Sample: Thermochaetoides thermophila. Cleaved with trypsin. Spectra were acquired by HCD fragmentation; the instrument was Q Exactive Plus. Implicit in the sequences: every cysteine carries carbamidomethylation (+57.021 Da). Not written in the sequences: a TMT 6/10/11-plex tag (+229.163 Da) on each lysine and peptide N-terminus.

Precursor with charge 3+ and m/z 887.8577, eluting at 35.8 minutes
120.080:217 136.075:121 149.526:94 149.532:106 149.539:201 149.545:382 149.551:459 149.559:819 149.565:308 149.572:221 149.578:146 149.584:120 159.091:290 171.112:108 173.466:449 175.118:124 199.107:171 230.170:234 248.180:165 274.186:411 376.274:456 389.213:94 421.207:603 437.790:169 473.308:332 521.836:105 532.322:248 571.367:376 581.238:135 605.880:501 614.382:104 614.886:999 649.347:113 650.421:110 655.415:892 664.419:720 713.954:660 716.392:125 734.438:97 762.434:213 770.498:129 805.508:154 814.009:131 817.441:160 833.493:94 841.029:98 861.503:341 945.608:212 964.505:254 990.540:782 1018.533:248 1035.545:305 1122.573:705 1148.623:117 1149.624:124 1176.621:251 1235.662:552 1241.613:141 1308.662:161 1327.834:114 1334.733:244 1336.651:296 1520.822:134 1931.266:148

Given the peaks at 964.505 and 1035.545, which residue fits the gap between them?
The step is 71.040; alanine (A) has residue mass 71.037 and matches it.

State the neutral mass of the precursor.
Multiplying (m/z − 1.00728) by 3 gives a neutral mass of 2660.551 Da.

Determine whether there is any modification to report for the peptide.
None to report.

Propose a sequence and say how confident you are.
KSVTAPVSVVISAFTLVDDVR
How sure: 0.99

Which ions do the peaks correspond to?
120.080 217 imm. F
136.075 121 unassigned
149.526 94 unassigned
149.532 106 unassigned
149.539 201 unassigned
149.545 382 unassigned
149.551 459 unassigned
149.559 819 unassigned
149.565 308 unassigned
149.572 221 unassigned
149.578 146 unassigned
149.584 120 unassigned
159.091 290 unassigned
171.112 108 unassigned
173.466 449 unassigned
175.118 124 y1
199.107 171 unassigned
230.170 234 whole tag
248.180 165 unassigned
274.186 411 y2
376.274 456 unassigned
389.213 94 y3
421.207 603 unassigned
437.790 169 b4(2+)
473.308 332 b5(2+)
521.836 105 b6(2+)
532.322 248 unassigned
571.367 376 b7(2+)
581.238 135 unassigned
605.880 501 b8-H2O(2+)
614.382 104 unassigned
614.886 999 b8(2+)
649.347 113 unassigned
650.421 110 unassigned
655.415 892 b9-H2O(2+)
664.419 720 b9(2+)
713.954 660 b10(2+)
716.392 125 y6
734.438 97 unassigned
762.434 213 unassigned
770.498 129 b11(2+)
805.508 154 unassigned
814.009 131 b12(2+)
817.441 160 y7
833.493 94 unassigned
841.029 98 unassigned
861.503 341 unassigned
945.608 212 b5
964.505 254 y8
990.540 782 unassigned
1018.533 248 unassigned
1035.545 305 y9
1122.573 705 y10
1148.623 117 unassigned
1149.624 124 unassigned
1176.621 251 unassigned
1235.662 552 y11
1241.613 141 unassigned
1308.662 161 unassigned
1327.834 114 b9
1334.733 244 y12
1336.651 296 unassigned
1520.822 134 y14
1931.266 148 unassigned

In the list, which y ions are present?
y1, y2, y3, y6, y7, y8, y9, y10, y11, y12 and y14.

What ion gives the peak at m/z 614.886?
For m/z 614.886, the assignment is b8(2+): the first 8 residues (KSVTAPVS), charge 2+.